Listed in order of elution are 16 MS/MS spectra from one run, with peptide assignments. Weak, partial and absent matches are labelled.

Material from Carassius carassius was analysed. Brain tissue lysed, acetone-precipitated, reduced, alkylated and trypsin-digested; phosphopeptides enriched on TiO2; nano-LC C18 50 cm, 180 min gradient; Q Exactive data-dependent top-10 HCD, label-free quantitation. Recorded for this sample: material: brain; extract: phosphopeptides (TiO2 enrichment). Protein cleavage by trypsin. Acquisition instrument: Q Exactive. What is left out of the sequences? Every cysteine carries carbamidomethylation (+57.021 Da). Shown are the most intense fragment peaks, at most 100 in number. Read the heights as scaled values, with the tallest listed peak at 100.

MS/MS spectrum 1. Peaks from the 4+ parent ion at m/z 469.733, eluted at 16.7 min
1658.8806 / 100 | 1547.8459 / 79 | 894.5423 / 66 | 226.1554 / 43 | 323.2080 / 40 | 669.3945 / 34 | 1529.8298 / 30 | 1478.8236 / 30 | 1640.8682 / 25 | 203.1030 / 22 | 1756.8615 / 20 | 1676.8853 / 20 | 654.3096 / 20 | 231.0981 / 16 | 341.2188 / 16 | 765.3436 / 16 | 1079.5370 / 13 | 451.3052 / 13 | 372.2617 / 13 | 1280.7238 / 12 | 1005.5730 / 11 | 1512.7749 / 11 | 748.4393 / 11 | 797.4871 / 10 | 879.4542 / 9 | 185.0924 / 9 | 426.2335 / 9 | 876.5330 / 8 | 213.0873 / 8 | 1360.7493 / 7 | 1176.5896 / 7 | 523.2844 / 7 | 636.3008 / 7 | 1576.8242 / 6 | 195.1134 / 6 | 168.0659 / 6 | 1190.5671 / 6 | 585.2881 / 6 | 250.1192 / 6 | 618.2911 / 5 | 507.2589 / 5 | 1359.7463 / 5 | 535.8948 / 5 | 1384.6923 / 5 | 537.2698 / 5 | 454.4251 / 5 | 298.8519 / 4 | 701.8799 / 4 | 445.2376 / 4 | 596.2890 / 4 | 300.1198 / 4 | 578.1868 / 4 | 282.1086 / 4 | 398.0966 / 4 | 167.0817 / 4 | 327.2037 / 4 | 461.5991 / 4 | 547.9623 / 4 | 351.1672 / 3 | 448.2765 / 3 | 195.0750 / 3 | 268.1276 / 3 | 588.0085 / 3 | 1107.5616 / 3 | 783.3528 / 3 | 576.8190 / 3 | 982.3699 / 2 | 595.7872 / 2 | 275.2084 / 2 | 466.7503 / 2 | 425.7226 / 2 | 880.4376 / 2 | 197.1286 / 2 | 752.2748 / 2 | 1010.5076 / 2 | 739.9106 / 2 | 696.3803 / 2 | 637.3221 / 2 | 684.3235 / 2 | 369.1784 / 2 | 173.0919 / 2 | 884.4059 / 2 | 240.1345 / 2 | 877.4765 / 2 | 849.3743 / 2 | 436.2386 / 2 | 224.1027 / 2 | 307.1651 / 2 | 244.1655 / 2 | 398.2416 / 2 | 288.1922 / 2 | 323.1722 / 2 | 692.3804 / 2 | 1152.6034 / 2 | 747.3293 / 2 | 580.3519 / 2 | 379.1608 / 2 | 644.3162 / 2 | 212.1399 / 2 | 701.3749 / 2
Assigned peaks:
y8	894.5423
y6	669.3945
y3	372.2617
y7	797.4871
y8-H2O	876.5330
y8(3+)	298.8519
parent-H3PO4(4+)	445.2376
b8	982.3699
y2	275.2084
b8-H3PO4	884.4059
y5-H2O	580.3519
Interpretation: S[+79.9663]TFGSM[+15.9949]FKPKAPEPKK
Certainty: tentative, 45%
Alternatives: ST[+79.9663]FGSM[+15.9949]FKPKAPEPKK (doubtful, 25%); STFGS[+79.9663]M[+15.9949]FKPKAPEPKK (doubtful, 15%)
The peaks do not settle the modification site.

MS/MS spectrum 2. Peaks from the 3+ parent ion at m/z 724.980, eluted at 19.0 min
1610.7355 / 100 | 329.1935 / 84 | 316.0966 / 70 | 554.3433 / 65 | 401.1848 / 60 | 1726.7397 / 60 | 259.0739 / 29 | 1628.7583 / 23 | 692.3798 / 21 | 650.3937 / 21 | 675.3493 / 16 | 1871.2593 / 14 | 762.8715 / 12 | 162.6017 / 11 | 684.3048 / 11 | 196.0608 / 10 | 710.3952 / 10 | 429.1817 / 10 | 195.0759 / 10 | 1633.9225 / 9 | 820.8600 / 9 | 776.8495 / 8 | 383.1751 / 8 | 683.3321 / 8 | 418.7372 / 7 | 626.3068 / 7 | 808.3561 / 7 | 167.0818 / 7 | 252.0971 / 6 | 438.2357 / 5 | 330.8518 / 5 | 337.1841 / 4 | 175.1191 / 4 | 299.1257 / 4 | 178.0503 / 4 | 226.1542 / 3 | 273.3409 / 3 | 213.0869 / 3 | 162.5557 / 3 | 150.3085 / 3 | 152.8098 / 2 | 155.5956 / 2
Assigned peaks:
y3	329.1935
b3-H2O	316.0966
y5	554.3433
y16	1726.7397
b2-H2O	259.0739
y16-H3PO4	1628.7583
y12(2+)	684.3048
y7-H3PO4	710.3952
b4-H2O	429.1817
y14(2+)	776.8495
y7	808.3561
y1	175.1191
int PK	226.1542
b2-CH4SO	213.0869
Interpretation: EM[+15.9949]GISSANTDNTQSS[+79.9663]PKPGR
Certainty: leaning, 65%
Alternatives: EM[+15.9949]GISSANTDNTQS[+79.9663]SPKPGR (doubtful, 20%)
The peaks do not settle the modification site.

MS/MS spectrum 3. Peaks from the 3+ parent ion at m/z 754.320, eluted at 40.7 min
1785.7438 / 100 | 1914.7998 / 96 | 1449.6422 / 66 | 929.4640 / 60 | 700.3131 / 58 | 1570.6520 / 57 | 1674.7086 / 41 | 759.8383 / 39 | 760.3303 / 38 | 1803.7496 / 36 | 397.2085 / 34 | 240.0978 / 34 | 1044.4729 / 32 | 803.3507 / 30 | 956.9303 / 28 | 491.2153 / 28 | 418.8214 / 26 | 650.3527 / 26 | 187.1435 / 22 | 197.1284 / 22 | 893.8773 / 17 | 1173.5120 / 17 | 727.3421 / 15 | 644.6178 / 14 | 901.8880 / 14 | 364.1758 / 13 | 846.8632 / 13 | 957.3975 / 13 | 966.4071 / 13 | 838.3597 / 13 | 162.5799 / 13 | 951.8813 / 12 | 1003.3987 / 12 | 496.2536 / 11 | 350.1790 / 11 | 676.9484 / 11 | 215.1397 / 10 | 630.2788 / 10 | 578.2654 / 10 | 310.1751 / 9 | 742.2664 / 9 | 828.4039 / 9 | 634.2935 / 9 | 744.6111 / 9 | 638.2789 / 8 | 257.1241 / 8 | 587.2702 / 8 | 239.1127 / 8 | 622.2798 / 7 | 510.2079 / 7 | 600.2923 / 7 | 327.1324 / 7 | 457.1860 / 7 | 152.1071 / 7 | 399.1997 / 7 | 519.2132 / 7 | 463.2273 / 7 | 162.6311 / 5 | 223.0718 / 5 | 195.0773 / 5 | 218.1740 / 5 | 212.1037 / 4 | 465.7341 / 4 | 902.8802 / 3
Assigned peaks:
y12	1449.6422
y8	929.4640
y6	700.3131
y13-H3PO4(2+)	759.8383
y3	397.2085
y9	1044.4729
y14-H3PO4(2+)	803.3507
a2	187.1435
b2-H2O	197.1284
y10	1173.5120
y15-H3PO4(2+)	846.8632
b2	215.1397
y10-H2O(2+)	578.2654
y2	310.1751
y7	828.4039
y10(2+)	587.2702
Interpretation: LTQQSSS[+79.9663]FEEDTKSTDSYK
Certainty: fairly confident, 85%
Alternatives: LTQQSS[+79.9663]SFEEDTKSTDSYK (doubtful, 10%)
The peaks do not settle the modification site.

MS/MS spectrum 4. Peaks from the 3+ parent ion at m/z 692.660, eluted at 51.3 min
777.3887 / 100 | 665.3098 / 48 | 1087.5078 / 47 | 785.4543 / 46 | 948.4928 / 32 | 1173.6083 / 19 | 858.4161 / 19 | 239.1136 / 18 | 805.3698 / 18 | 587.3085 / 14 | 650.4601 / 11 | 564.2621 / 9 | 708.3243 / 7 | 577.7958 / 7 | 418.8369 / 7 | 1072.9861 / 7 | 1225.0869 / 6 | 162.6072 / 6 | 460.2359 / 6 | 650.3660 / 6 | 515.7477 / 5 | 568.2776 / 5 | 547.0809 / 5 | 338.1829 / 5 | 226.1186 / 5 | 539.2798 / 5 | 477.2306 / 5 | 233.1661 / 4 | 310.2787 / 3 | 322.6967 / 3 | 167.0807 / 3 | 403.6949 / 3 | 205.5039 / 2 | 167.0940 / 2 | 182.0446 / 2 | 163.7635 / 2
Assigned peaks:
y6	665.3098
b11-H3PO4	1087.5078
y9	948.4928
y11	1173.6083
b2	239.1136
y11(2+)	587.3085
y5	564.2621
b7-H3PO4	708.3243
b10-H3PO4(2+)	515.7477
b5	568.2776
b3	338.1829
int PQ	226.1186
y4	477.2306
Interpretation: THVTEAS[+79.9663]PPQGIITSSQDK
Certainty: confident, 98%

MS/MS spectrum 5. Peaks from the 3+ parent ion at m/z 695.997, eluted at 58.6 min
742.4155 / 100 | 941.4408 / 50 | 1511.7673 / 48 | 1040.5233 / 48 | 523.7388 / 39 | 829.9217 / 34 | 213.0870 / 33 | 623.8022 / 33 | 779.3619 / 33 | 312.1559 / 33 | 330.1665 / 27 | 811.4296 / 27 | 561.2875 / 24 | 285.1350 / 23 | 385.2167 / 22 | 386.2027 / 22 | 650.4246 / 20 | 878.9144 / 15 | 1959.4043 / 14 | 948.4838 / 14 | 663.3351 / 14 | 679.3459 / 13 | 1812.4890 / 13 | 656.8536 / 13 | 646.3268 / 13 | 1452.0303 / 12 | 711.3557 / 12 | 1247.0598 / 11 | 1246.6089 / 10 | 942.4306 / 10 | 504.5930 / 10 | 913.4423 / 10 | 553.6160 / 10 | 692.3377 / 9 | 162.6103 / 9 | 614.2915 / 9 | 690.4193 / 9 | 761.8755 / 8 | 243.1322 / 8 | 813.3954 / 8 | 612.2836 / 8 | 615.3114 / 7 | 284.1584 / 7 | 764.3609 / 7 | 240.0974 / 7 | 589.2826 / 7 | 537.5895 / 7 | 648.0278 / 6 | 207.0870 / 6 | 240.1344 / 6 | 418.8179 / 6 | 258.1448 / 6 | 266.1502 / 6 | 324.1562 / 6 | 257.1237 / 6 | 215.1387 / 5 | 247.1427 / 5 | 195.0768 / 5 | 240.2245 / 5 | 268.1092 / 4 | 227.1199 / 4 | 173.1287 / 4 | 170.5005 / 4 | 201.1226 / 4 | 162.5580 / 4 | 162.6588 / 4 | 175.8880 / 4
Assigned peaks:
y6	742.4155
b8	941.4408
y13-H3PO4	1511.7673
b9	1040.5233
y8(2+)	523.7388
y14-H3PO4(2+)	829.9217
b2-H2O	213.0870
b11-H3PO4(2+)	623.8022
b3-H2O	312.1559
b3	330.1665
y7-H3PO4	811.4296
int FH	285.1350
y3-NH3	386.2027
y14(2+)	878.9144
y8-H3PO4	948.4838
parent-H3PO4(3+)	663.3351
b11-H3PO4	1246.6089
b5	614.2915
int LE	243.1322
b10(2+)	589.2826
y2-NH3	258.1448
int QQ	257.1237
int LE-CO	215.1387
int VF	247.1427
int TV-CO	173.1287
int TV	201.1226
Interpretation: [+42.0106]-STVFHQQAVHS[+79.9663]PLEQQK
Certainty: fairly confident, 90%

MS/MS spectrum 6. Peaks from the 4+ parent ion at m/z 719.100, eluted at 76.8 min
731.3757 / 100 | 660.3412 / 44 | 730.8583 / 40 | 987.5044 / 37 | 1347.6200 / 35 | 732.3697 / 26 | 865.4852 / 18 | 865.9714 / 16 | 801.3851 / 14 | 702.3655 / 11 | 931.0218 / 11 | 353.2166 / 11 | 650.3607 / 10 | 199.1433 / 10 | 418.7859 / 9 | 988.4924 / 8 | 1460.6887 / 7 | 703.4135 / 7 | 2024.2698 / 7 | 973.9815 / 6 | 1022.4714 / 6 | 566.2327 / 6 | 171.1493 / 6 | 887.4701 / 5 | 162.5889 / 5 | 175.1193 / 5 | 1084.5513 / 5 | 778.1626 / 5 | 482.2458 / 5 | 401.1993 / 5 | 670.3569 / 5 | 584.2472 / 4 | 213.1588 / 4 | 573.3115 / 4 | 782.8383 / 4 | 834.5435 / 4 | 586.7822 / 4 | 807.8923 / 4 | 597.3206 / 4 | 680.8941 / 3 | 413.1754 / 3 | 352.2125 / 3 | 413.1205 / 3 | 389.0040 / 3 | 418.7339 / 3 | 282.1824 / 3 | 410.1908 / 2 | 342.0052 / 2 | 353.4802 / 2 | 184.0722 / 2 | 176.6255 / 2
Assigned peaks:
y7	731.3757
y6	660.3412
b11(2+)	730.8583
b10	1347.6200
b11	1460.6887
b20(2+)	1022.4714
y9	887.4701
y1	175.1193
b4-H3PO4	482.2458
y5	573.3115
b13(2+)	807.8923
int PGGGGS	413.1754
Interpretation: RQNT[+79.9663]IEQLHFIPGGGGSGGGVASNQGVR
Certainty: fairly confident, 90%

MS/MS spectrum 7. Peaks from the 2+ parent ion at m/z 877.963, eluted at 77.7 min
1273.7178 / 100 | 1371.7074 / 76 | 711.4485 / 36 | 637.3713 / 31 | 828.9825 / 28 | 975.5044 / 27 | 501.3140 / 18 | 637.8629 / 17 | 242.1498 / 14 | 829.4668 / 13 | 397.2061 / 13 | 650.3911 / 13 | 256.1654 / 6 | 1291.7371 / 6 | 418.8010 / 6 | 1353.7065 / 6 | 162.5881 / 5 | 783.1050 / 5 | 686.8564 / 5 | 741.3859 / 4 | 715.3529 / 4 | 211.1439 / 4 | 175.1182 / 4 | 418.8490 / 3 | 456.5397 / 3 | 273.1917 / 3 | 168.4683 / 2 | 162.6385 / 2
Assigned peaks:
y12-H3PO4	1273.7178
y12	1371.7074
y6	711.4485
y12-H3PO4(2+)	637.3713
parent-H3PO4(2+)	828.9825
y8	975.5044
y4	501.3140
int LQ	242.1498
int PGEL	397.2061
b3	256.1654
y12-H2O	1353.7065
y13-H2O(2+)	741.3859
int LP	211.1439
y1	175.1182
Interpretation: AALQPGELPS[+79.9663]PLPTKR
Certainty: fairly confident, 90%

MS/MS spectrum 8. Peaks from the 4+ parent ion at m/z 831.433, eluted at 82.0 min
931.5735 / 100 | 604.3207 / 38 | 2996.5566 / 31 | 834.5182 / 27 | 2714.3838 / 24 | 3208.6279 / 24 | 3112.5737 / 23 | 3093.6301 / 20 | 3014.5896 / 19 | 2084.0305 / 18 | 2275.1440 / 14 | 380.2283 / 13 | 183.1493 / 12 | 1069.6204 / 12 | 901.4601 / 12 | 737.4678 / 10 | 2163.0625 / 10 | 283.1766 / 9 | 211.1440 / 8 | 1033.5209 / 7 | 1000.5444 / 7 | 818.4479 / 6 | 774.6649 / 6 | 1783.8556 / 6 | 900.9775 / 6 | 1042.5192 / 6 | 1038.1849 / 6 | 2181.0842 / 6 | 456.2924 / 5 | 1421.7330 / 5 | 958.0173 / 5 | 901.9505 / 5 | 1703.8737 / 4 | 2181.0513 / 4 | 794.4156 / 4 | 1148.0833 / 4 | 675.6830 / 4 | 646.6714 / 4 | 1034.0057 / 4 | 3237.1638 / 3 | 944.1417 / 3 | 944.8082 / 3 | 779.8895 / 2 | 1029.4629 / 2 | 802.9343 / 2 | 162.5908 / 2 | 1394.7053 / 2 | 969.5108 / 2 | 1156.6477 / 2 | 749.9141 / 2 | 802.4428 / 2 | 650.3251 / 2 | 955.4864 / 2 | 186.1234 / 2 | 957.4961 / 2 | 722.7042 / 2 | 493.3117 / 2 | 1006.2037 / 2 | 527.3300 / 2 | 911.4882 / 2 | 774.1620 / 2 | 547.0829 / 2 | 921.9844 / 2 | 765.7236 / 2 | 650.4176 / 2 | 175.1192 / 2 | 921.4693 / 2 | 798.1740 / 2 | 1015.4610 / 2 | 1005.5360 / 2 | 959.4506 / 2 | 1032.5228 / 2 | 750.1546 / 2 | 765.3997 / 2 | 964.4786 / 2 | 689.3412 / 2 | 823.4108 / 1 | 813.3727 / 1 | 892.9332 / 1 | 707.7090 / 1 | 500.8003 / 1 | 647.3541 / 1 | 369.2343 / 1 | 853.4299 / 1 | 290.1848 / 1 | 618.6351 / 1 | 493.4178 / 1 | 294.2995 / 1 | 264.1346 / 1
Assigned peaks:
y9	931.5735
y8	834.5182
y30	3112.5737
y30-H3PO4	3014.5896
int PPGK	380.2283
a2	183.1493
y7	737.4678
int PGK	283.1766
b2	211.1440
y30(3+)	1038.1849
y4	456.2924
y27(3+)	944.1417
b5	493.3117
y5	527.3300
y1	175.1192
y10-H3PO4(2+)	500.8003
y7(2+)	369.2343
b3-H2O	290.1848
Interpretation: LPPGKPSAGDVNRPFSPPVHSSS[+79.9663]PPPLAPLAR
Certainty: leaning, 75%

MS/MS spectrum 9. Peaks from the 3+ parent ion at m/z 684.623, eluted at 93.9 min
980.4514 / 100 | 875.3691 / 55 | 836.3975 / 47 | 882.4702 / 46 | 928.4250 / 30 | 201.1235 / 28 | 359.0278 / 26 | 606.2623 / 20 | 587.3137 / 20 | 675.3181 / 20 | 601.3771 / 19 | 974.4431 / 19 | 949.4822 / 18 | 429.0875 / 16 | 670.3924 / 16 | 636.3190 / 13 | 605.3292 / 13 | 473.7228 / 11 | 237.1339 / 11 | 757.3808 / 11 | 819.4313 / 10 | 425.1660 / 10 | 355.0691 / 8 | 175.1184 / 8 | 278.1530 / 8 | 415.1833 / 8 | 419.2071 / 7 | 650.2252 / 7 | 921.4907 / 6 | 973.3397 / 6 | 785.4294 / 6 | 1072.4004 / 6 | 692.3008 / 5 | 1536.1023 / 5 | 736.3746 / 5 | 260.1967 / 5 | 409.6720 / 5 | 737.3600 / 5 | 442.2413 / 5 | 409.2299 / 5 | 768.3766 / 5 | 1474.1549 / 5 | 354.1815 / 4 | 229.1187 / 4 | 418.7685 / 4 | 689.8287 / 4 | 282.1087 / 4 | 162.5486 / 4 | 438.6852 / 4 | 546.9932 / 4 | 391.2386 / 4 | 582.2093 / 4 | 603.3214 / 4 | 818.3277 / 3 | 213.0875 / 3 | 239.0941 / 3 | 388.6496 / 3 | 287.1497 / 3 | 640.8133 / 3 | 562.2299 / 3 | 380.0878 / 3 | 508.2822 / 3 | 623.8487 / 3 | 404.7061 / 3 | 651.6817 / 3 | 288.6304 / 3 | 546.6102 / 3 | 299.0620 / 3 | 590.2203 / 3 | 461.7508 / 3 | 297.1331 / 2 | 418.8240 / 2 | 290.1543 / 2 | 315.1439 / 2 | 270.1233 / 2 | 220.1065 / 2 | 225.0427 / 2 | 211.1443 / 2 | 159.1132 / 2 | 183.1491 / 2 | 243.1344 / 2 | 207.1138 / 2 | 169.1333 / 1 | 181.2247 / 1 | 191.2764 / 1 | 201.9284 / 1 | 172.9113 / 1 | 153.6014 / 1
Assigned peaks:
y8	980.4514
b10-H3PO4	875.3691
y8-H3PO4	882.4702
b7-H3PO4	606.2623
y5	601.3771
b11-H3PO4	974.4431
y6-H3PO4	670.3924
b2	237.1339
y2	278.1530
b10	973.3397
y7-H3PO4	785.4294
b11	1072.4004
b9-H3PO4(2+)	409.6720
y6	768.3766
y3	391.2386
b9-H3PO4	818.3277
int PD	213.0875
int S[+79.9663]PD	380.0878
int PDS[+79.9663]PI	590.2203
int PI	211.1443
int PI-CO	183.1491
Interpretation: VHDGGAS[+79.9663]PDGVPDS[+79.9663]PILMK
Certainty: confident, 99%

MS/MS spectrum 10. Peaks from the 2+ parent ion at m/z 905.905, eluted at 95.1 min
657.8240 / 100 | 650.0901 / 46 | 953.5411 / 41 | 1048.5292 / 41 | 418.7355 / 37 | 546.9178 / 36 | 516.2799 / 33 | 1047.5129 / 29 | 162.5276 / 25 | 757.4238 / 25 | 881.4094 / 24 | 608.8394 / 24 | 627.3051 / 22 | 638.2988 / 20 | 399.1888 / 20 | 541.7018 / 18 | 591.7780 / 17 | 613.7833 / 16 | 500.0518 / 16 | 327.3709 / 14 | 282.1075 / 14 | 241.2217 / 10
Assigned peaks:
y12(2+)	657.8240
y9	953.5411
y5	516.2799
y7	757.4238
y12-H3PO4(2+)	608.8394
y6-NH3	627.3051
b4-H3PO4	399.1888
Interpretation: T[+79.9663]LSDPPS[+79.9663]PVLQGPQSK
Certainty: tentative, 60%
Alternatives: TLS[+79.9663]DPPS[+79.9663]PVLQGPQSK (doubtful, 30%)
The peaks do not settle the modification site.

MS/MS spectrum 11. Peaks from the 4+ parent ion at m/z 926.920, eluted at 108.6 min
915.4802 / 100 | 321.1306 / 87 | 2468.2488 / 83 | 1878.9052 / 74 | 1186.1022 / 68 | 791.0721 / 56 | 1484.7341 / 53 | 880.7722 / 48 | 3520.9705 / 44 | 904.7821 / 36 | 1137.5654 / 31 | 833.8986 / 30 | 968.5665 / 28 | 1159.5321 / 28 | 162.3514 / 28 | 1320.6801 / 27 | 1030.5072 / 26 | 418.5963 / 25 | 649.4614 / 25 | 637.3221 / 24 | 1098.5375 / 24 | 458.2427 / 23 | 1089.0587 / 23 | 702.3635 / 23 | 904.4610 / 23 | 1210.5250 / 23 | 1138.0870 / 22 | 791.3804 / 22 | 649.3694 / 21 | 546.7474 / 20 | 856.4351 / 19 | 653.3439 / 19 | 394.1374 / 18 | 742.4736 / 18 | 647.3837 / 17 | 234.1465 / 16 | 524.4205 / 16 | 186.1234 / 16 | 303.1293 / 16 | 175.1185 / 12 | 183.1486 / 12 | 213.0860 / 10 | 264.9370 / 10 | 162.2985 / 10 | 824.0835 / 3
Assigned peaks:
y8	915.4802
y23-H3PO4	2468.2488
y17-H3PO4	1878.9052
y22-H3PO4(2+)	1186.1022
y13	1484.7341
y21-H3PO4(2+)	1137.5654
y15-H3PO4(2+)	833.8986
y10	1159.5321
y9	1030.5072
y8(2+)	458.2427
y20-H3PO4(2+)	1089.0587
y6	702.3635
y21(3+)	791.3804
y2	234.1465
int GK	186.1234
b3	303.1293
int PD	213.0860
Interpretation: SSQMSMNMAGGGPPPIGKPDIS[+79.9663]PDLEDGRPAWNSK
Certainty: fairly confident, 90%

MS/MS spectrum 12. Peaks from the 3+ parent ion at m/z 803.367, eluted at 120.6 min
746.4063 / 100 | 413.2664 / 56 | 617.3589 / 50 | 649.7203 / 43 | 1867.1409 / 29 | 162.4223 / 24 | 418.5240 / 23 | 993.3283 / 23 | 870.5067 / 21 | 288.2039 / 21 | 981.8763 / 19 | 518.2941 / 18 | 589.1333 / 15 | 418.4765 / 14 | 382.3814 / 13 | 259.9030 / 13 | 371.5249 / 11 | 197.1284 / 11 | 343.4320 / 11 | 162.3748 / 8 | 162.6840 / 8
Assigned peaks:
y6	746.4063
y5	617.3589
b8	993.3283
y2	288.2039
y4	518.2941
Interpretation: LES[+79.9663]HSEDDLLSENLEVTELR
Certainty: tentative, 40%
Alternatives: LESHS[+79.9663]EDDLLSENLEVTELR (tentative, 40%); LESHSEDDLLS[+79.9663]ENLEVTELR (doubtful, 5%)
The peaks do not settle the modification site.

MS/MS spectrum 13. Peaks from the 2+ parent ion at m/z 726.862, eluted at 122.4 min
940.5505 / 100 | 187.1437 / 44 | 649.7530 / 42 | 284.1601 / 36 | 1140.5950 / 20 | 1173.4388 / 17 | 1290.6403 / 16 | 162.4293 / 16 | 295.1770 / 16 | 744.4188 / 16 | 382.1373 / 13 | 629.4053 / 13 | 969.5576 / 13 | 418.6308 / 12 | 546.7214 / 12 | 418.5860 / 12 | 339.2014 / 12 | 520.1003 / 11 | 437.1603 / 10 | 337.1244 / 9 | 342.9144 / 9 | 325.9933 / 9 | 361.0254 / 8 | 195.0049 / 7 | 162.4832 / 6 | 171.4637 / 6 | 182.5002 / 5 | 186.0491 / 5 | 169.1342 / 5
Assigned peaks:
y9	940.5505
a2	187.1437
b3-H3PO4	284.1601
y11-H3PO4	1140.5950
y7	744.4188
b3	382.1373
y6	629.4053
Interpretation: TIS[+79.9663]MPVDIAGIQK
Certainty: leaning, 65%
Alternatives: T[+79.9663]ISMPVDIAGIQK (doubtful, 20%)
The peaks do not settle the modification site.

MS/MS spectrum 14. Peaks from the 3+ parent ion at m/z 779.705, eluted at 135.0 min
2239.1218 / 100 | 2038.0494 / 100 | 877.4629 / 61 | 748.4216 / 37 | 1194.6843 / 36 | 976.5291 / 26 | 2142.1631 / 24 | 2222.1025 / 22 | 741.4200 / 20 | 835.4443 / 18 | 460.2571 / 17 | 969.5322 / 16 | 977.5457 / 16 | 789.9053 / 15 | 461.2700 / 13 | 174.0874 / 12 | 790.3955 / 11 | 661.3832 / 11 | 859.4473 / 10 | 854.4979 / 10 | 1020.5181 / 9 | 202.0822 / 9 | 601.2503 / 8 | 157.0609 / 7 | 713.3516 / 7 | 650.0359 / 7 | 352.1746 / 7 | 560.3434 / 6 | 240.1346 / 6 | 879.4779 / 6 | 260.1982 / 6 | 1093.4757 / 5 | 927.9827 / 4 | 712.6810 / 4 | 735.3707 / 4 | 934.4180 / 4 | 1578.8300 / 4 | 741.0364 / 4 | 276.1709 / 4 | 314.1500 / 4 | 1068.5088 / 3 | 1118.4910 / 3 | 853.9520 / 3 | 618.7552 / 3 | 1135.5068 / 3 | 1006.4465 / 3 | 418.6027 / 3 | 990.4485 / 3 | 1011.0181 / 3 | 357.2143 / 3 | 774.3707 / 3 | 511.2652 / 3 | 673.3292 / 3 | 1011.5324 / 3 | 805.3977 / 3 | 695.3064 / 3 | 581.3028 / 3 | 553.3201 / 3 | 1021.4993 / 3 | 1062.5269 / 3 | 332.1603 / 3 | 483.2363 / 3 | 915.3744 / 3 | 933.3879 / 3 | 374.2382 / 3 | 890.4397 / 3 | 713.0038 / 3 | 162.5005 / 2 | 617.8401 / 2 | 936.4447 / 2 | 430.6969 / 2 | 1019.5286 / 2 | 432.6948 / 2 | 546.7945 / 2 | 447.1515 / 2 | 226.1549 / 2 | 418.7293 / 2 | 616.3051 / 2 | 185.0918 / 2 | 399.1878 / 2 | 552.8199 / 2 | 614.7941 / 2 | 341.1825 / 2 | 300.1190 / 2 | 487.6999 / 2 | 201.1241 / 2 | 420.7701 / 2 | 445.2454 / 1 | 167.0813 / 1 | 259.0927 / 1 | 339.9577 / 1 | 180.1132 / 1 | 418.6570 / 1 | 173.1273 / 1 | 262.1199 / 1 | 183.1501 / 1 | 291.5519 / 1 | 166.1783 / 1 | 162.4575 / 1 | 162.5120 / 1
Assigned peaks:
y18-H3PO4	2038.0494
y8	877.4629
y7	748.4216
y9	976.5291
int PSFK	460.2571
y14-H3PO4(2+)	789.9053
y4	461.2700
a2	174.0874
y6	661.3832
y8-H2O	859.4473
b2	202.0822
y5	560.3434
y2	260.1982
y18(3+)	712.6810
y14-H3PO4	1578.8300
int FK	276.1709
int PSF-H2O	314.1500
y18(2+)	1068.5088
y15-H3PO4(2+)	853.9520
b10-H3PO4	1135.5068
b9-H3PO4	1006.4465
y3-NH3	357.2143
int PSF	332.1603
y3	374.2382
y18-H3PO4(2+)	1019.5286
int SP	185.0918
y10(2+)	552.8199
int TV	201.1241
int SP-H2O	167.0813
int EE	259.0927
int TV-CO	173.1273
Interpretation: NSPSFKS[+79.9663]FEEKVESTVSNIK
Certainty: confident, 99%

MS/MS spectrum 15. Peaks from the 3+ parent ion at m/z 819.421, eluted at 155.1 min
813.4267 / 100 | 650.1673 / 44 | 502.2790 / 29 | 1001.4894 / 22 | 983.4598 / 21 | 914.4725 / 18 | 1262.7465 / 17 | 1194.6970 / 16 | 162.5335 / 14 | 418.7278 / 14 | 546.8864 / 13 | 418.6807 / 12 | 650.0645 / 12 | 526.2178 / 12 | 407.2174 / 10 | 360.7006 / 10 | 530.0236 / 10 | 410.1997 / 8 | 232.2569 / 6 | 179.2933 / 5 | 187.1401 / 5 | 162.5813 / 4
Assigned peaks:
y7	813.4267
y4	502.2790
y9	1001.4894
b9-NH3	983.4598
y8	914.4725
b5-NH3	526.2178
y7(2+)	407.2174
b4-H2O	410.1997
Interpretation: QALDDMLNVLKDVSTPVDVNNR
Certainty: tentative, 60%

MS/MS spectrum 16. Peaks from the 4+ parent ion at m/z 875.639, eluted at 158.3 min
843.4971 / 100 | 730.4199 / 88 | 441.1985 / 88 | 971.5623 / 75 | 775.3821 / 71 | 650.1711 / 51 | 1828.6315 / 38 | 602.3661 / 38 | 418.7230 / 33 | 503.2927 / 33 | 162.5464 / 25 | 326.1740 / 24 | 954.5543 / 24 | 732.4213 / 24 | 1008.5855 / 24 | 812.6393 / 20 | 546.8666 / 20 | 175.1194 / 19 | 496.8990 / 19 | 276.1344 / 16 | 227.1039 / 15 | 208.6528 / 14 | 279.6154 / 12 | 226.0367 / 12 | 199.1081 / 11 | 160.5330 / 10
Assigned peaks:
y7	843.4971
y6	730.4199
int PEVD	441.1985
y8	971.5623
b16	1828.6315
y5	602.3661
y4	503.2927
y1	175.1194
int FQ	276.1344
int PE	227.1039
int PE-CO	199.1081
Interpretation: KTS[+79.9663]DDGGES[+79.9663]PDHDVEVPEVDLFQLQVNTLR
Certainty: doubtful, 30%
Alternatives: KT[+79.9663]SDDGGES[+79.9663]PDHDVEVPEVDLFQLQVNTLR (doubtful, 25%)
The peaks do not settle the modification site.